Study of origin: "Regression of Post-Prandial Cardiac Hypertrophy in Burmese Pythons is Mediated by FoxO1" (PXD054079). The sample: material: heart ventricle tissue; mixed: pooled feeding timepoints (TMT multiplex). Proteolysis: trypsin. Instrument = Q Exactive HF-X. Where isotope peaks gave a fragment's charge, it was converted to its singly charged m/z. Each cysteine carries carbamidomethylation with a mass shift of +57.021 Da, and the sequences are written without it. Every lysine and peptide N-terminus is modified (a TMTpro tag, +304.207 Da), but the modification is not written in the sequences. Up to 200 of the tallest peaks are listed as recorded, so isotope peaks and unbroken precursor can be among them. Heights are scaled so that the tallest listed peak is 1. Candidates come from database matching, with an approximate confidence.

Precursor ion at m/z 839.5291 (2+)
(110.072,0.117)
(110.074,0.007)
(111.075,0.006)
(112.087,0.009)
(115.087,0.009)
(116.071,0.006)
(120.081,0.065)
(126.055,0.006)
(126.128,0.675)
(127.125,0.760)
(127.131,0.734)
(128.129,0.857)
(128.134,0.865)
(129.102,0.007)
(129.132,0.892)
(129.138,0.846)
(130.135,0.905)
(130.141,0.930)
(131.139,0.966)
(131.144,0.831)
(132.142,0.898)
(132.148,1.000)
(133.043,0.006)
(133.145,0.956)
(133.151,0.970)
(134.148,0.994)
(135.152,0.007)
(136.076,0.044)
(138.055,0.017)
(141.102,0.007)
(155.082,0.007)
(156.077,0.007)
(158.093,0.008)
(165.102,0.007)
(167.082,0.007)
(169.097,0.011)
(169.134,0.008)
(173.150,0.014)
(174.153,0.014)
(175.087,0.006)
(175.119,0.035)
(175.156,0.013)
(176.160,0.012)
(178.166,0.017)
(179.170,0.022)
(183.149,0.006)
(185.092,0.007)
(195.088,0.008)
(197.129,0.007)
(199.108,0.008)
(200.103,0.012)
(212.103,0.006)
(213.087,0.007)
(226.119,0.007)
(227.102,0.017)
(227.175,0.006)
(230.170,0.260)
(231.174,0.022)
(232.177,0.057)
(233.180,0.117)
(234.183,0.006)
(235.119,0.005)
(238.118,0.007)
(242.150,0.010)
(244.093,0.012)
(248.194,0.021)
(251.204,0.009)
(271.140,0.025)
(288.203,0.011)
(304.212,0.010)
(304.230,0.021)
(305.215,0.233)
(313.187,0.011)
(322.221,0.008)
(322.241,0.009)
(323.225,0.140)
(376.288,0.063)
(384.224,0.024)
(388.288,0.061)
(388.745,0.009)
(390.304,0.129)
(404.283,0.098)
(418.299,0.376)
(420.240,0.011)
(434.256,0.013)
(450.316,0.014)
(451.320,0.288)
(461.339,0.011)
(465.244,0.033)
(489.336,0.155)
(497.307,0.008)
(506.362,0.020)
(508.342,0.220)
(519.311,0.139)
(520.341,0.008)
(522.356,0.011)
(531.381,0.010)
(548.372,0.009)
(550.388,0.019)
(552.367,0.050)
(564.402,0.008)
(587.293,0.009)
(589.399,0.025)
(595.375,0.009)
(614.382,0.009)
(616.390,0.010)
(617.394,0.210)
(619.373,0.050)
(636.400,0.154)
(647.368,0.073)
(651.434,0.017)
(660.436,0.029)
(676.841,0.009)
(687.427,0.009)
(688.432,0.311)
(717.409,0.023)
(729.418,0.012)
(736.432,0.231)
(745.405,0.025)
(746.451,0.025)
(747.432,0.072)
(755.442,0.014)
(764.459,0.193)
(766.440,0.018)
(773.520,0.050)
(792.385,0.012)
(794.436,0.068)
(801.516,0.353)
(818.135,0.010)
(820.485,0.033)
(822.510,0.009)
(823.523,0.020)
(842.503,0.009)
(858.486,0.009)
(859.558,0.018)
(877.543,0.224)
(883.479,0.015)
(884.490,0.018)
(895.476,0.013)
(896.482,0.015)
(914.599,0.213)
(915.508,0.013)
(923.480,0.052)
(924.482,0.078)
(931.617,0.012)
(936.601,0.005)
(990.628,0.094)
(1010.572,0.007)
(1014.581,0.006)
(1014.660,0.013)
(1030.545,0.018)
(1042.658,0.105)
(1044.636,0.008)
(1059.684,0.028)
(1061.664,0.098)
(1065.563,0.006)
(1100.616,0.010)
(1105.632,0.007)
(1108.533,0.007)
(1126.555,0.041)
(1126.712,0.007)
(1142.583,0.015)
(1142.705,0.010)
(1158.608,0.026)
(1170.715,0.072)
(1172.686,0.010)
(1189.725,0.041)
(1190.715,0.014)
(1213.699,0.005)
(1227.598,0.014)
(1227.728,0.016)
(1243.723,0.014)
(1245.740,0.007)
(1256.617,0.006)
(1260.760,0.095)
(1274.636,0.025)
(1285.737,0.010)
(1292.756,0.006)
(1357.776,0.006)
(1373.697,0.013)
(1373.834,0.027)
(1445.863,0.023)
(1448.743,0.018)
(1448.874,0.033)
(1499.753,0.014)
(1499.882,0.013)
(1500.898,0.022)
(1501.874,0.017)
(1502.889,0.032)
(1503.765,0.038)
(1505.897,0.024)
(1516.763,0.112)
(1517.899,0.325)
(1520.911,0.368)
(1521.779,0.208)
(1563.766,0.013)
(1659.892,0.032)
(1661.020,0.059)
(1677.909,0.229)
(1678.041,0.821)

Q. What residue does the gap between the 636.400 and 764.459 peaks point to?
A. The interval measures 128.059 and matches glutamine (Q), residue mass 128.059.

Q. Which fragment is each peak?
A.
reporter ion: 126.128
reporter ion: 127.125
reporter ion: 127.131
reporter ion: 128.129
reporter ion: 128.134
reporter ion: 129.132
reporter ion: 129.138
reporter ion: 130.135
reporter ion: 130.141
reporter ion: 131.139
reporter ion: 131.144
reporter ion: 132.142
reporter ion: 132.148
reporter ion: 133.145
reporter ion: 133.151
reporter ion: 134.148
reporter ion: 135.152
int(AQ): 200.103
int(II): 227.175
int(IQ): 242.150
int(AQA): 271.140
intact tag: 305.215
int(QAI): 313.187
int(AQAI): 384.224
a1: 390.304
b1: 418.299
y1: 451.320
a2: 461.339
b2: 489.336
y2: 508.342
a3: 589.399
b3: 617.394
y3-17: 619.373
y3: 636.400
a4: 660.436
b4: 688.432
y4-18: 746.451
y4-17: 747.432
y4: 764.459
a5: 773.520
b5: 801.516
y5: 877.543
b6: 914.599
y6: 990.628
a7: 1014.660
b7: 1042.658
y7-17: 1044.636
y7: 1061.664
b8: 1170.715
y8-17: 1172.686
y8: 1189.725
b9: 1227.728
y9-17: 1243.723
y9: 1260.760
parent: 1678.041

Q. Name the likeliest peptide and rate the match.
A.
1. LAQAIIQQGK (near certain, 99%)

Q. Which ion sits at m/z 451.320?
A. m/z 451.320 represents y1, namely the last residue (K), charge 1+.

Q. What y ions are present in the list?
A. y1, y2, y3, y4, y5, y6, y7, y8 and y9.